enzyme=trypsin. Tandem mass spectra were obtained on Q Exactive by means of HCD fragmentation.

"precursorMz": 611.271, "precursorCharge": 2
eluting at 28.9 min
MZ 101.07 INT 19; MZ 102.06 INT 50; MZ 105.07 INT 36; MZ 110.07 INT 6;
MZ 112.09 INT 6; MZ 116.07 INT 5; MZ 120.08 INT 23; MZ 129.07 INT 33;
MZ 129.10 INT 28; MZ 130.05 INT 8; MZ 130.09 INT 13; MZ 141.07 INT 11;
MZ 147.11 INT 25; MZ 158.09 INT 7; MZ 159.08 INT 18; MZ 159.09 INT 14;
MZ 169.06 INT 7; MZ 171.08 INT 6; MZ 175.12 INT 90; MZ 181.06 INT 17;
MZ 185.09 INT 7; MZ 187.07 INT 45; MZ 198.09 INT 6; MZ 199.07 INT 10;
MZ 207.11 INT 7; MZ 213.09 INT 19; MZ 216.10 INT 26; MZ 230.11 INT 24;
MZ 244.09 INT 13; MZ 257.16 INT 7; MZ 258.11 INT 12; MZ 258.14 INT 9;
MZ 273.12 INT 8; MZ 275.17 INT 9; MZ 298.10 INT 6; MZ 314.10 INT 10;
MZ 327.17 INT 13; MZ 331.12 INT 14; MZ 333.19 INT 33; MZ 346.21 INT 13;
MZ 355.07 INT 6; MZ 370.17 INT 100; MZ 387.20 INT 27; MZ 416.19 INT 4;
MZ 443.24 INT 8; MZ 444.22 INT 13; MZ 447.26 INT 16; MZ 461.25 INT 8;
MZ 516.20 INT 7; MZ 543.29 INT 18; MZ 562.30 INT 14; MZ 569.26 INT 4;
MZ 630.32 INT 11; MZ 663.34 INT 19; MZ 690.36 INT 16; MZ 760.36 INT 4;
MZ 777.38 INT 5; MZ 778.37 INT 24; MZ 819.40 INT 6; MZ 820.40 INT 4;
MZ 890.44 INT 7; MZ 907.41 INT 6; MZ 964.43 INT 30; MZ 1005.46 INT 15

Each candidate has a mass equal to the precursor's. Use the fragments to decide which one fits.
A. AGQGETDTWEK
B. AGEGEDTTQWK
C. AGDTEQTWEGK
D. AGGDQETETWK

AGEGEDTTQWK, candidate B. The b and y ions that match come to 2 for A, 10 for B, 3 for C and 3 for D.

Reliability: 99%
Labelled peaks: a2 = 101.07; immonium E = 102.06; b2 = 129.07; y1-18 = 129.10; y1-17 = 130.09; y1 = 147.11; immonium W = 159.09; a3 = 230.11; internal-GEG = 244.09; b3 = 258.11; y2 = 333.19; y3-18 = 443.24; y3-17 = 444.22; y3 = 461.25; y4 = 562.30; y5 = 663.34; y6-18 = 760.36; y6 = 778.37; y7 = 907.41; y8 = 964.43